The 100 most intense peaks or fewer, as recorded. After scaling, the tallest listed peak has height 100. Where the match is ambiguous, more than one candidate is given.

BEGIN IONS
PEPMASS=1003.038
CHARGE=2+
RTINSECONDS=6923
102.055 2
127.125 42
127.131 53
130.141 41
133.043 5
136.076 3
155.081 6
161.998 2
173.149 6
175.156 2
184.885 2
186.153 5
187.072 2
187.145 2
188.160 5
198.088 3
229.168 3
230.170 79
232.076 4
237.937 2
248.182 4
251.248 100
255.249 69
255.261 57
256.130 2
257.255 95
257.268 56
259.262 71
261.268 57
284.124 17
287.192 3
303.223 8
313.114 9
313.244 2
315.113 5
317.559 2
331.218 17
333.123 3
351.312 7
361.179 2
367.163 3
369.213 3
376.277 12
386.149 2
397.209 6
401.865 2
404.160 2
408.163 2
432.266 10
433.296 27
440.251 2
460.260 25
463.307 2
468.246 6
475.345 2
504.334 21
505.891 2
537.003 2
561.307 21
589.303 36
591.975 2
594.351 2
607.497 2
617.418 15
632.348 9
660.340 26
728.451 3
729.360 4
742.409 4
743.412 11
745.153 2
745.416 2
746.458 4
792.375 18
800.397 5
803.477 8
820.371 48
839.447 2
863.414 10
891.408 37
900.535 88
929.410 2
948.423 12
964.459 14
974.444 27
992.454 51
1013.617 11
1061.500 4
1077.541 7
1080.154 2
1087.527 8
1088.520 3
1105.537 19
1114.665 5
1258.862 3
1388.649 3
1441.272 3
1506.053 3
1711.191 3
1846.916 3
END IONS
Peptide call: [+229.1629]-TEEAC[+57.0215]ATLPGELAGK[+229.1629], 0.99
Modifications: a TMT 6/10/11-plex tag on the N-terminus, carbamidomethylation on C5 and a TMT 6/10/11-plex tag on K15; Molecular formula: C80[13C]8H147N19[15N]2O29S; Intensity explained: 56%; Bonds covered: 14 of 14; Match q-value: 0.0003; Source protein: Arginine kinase (MGAL_10B039074, A0A8B6G3L2); Residues: 168-182; Species: Mytilus galloprovincialis; Order not fixed by the main ion series: none
Fragment ions:
imm. E 102.055
reporter 127.125
reporter 127.131
reporter 130.141
imm. C(cam) 133.043
cleaved tag 230.170
PGE internal 284.124
a1 303.223
C[+57.0215]AT-H2O internal 315.113
b1 331.218
C[+57.0215]AT internal 333.123
TLPG internal 369.213
y1 376.277
LPGE internal 397.209
AC[+57.0215]AT internal 404.160
a2 432.266
y2 433.296
b2 460.260
PGELA internal 468.246
y3 504.334
a3 561.307
b3 589.303
y4 617.418
a4 632.348
b4 660.340
y5-H2O 728.451
y5 746.458
a5 792.375
y6 803.477
b5 820.371
a6 863.414
b6 891.408
y7 900.535
a7 964.459
b7-H2O 974.444
b7 992.454
y8 1013.617
a8 1077.541
b8-H2O 1087.527
b8 1105.537
y9 1114.665
b11 1388.649

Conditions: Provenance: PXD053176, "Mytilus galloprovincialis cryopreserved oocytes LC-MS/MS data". Material from Mytilus galloprovincialis was analysed. Experimental condition: material: oocytes; multiplexed conditions: seawater control, DMSO 1.5 M, ethylene glycol 1.5 M, each cryoprotectant with flash freezing or monitored slow freezing; fraction: 3. enzyme=trypsin. Instrument of acquisition: LTQ Orbitrap Elite.